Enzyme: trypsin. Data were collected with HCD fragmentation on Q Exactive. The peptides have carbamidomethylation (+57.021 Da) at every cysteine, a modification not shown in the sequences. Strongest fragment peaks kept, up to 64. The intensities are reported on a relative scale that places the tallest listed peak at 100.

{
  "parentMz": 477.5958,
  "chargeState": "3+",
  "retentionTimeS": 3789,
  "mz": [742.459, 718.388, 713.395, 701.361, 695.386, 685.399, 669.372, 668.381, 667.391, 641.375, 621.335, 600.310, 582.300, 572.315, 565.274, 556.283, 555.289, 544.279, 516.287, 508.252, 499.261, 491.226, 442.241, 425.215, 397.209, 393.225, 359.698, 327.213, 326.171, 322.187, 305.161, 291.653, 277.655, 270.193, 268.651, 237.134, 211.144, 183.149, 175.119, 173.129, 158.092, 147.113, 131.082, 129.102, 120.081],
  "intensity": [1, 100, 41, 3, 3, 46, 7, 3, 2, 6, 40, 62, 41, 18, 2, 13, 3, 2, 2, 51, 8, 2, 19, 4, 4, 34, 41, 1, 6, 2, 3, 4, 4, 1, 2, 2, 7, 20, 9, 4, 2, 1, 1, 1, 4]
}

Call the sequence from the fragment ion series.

A neutral mass of 1429.766 Da follows from the precursor at m/z 477.5958 with charge 3+.

y-ion ladder, read starting at the C-terminus, from H2O plus a proton (19.018):
y1 175.119: +156.101 = R
y2 322.187: +147.068 = F
y3 393.225: +71.038 = A
y4 508.252: +115.027 = D
y5 621.335: +113.083 = L/I
y6 718.388: +97.053 = P
Interval from the last y ion to the full peptide (MH+): 712.38 = unidentified residues

b ions: N-terminus first, starting mass one proton (1.007):
b2 270.193: +269.186 = possibly L/I + R (order not shown)
b3 327.213: +57.020 = G
b4 442.241: +115.028 = D
b5 499.261: +57.020 = G
b6 600.310: +101.049 = T
b7 713.395: +113.085 = L/I

What the steps support is [269.186]GDGTLPLDAFR; they leave the rest open. L = Leu or Ile.

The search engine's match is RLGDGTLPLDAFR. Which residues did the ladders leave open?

269.186 = RL (calculated 269.185)
The whole peptide comes to 1429.768 Da, against 1429.766 measured.

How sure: very strong, 99%
Marked peaks: [(120.08, "immonium F"), (158.09, "y1-NH3"), (175.12, "y1"), (183.15, "int LP-CO"), (211.14, "int LP"), (270.19, "b2"), (291.65, "b6-H2O 2+"), (305.16, "y2-NH3"), (322.19, "y2"), (326.17, "int PLD"), (327.21, "b3"), (359.70, "y6 2+"), (393.23, "y3"), (397.21, "b8-NH3 2+"), (425.22, "b4-NH3"), (442.24, "b4"), (491.23, "y4-NH3"), (499.26, "b5"), (508.25, "y4"), (544.28, "y10-NH3 2+"), (572.32, "a6"), (582.30, "b6-H2O"), (600.31, "b6"), (621.34, "y5"), (685.40, "a7"), (695.39, "b7-H2O"), (701.36, "y6-NH3"), (713.40, "b7"), (718.39, "y6")]